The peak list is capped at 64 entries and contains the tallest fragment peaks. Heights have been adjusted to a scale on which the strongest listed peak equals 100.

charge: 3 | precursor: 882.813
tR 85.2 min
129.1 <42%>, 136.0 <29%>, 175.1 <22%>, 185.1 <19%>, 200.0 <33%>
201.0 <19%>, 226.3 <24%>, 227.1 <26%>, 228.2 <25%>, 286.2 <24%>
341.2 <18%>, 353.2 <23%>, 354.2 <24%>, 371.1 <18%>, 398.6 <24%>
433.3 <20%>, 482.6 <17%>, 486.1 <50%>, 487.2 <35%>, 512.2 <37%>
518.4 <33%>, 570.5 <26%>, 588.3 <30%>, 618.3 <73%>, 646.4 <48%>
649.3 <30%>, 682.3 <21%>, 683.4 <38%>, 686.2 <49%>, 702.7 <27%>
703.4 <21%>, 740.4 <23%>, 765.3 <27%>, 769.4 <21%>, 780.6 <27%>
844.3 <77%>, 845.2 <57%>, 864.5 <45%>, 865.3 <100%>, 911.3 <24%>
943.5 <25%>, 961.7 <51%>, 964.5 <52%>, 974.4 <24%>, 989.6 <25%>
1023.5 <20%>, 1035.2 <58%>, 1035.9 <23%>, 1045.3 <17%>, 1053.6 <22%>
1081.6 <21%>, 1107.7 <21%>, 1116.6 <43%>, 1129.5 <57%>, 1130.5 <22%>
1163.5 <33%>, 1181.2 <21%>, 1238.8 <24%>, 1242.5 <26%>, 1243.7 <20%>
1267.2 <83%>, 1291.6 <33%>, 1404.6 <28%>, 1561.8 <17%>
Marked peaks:
ion	m/z
y5	618.3
y7	844.3
y8	943.5
y10	1129.5
y11	1242.5
b8	865.3
b8++	433.3
b9	964.5
b9++	482.6
b10++	518.4
b11	1163.5
b12	1291.6
b12++	646.4
b13	1404.6
b13++	702.7
y1-H2O	129.1
a3	341.2
b3++ or a2	185.1
y10 M+1	1130.5
y11 M+1	1243.7
Ranking:
1. VLRPQVTAVAQQILGEVPEPQDMK (probable, 90%)
PTMs: none; Formula: C116H196N32O36S; Monoisotopic mass: 2645.4211 Da; Explained intensity: 37%; Backbone bonds with an ion: 10 of 23; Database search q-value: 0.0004; Observed mass: 2645.417 Da; Order taken from the database: V1-A8, G15-E16, P18-E19, P20-K24

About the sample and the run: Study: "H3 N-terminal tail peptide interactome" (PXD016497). The sample analysed here came from Xenopus laevis. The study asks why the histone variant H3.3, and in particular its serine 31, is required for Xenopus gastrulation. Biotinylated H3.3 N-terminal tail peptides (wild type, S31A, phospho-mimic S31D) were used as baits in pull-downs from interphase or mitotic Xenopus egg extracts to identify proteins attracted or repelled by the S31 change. The sample: material: egg extract; extract: biotinylated H3.3 N-terminal tail peptide pull-down, streptavidin beads. The digestion used trypsin. Tandem mass spectra were obtained on Orbitrap Fusion by means of HCD fragmentation. The fragment scans are low resolution (about ±0.5 m/z).